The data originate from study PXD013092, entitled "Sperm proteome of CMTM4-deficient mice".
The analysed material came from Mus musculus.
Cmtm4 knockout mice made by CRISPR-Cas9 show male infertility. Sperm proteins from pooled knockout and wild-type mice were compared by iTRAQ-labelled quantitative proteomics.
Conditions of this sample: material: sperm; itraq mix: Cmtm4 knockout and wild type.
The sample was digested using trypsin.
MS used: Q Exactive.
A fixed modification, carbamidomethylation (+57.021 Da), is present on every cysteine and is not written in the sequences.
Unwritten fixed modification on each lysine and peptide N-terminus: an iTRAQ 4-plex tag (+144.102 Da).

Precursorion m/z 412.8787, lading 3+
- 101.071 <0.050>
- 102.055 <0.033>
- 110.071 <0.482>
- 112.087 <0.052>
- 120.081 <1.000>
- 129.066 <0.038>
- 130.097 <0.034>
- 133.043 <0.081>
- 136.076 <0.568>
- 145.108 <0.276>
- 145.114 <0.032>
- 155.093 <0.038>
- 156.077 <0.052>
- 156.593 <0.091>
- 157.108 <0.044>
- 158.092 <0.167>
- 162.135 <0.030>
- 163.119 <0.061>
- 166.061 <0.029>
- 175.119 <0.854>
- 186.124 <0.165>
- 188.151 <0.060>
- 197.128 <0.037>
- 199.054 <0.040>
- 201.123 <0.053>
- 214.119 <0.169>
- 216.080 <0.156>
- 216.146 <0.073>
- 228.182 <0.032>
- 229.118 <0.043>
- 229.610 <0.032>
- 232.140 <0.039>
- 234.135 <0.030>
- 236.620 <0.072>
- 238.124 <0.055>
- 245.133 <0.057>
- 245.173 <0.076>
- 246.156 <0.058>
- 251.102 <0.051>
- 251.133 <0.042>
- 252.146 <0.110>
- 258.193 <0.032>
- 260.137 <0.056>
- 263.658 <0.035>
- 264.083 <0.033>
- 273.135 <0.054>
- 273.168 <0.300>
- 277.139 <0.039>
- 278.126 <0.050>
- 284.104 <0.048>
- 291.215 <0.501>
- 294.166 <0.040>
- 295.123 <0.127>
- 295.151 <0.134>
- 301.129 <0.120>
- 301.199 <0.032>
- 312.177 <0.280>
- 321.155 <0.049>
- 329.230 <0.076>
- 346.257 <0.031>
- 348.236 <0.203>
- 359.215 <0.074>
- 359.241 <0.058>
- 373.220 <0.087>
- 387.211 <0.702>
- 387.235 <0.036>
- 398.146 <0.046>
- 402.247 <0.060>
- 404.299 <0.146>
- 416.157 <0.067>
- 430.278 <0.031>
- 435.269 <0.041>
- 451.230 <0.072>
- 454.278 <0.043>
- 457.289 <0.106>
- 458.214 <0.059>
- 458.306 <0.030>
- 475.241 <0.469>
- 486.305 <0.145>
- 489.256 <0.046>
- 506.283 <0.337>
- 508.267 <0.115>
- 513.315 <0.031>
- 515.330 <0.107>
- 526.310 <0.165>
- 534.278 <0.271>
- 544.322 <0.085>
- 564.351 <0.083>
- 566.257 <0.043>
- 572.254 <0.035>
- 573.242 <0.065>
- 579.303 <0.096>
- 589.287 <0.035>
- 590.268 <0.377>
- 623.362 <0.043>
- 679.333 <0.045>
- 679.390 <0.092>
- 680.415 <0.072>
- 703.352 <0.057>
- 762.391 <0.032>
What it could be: {"QNFLDYHR": "near certain, 99%"}
Modifications: only the fixed ones | Elemental formula: C53[13C]3H81N16[15N]O15 | Precursor mass error: -2.1 ppm | Cleavages seen: 7 of 7 | Taxon: Mus musculus | Neutral mass: 1235.614 Da | Specificity: one end was not made by the enzyme | Stretches of unproven order: none
Interpreted peaks:
m/z 101.071: imm. Q
m/z 110.071: imm. H
m/z 112.087: imm. R-NH3
m/z 120.081: imm. F
m/z 136.076: imm. Y
m/z 145.108: whole tag
m/z 156.593: y2++
m/z 157.108: y1-H2O
m/z 158.092: y1-NH3
m/z 175.119: y1
m/z 201.123: int(LD-CO)
m/z 229.118: int(LD)
m/z 229.610: y3-NH3++
m/z 238.124: y3++
m/z 245.173: a1
m/z 273.135: int(YH-CO)
m/z 273.168: b1
m/z 294.166: y2-H2O
m/z 295.151: y2-NH3
m/z 301.129: int(YH)
m/z 312.177: y2
m/z 359.215: a2
m/z 387.211: b2
m/z 416.157: int(DYH)
m/z 458.214: y3-NH3
m/z 475.241: y3
m/z 506.283: a3
m/z 534.278: b3
m/z 572.254: y4-H2O
m/z 573.242: y4-NH3
m/z 590.268: y4
m/z 703.352: y5
m/z 762.391: b5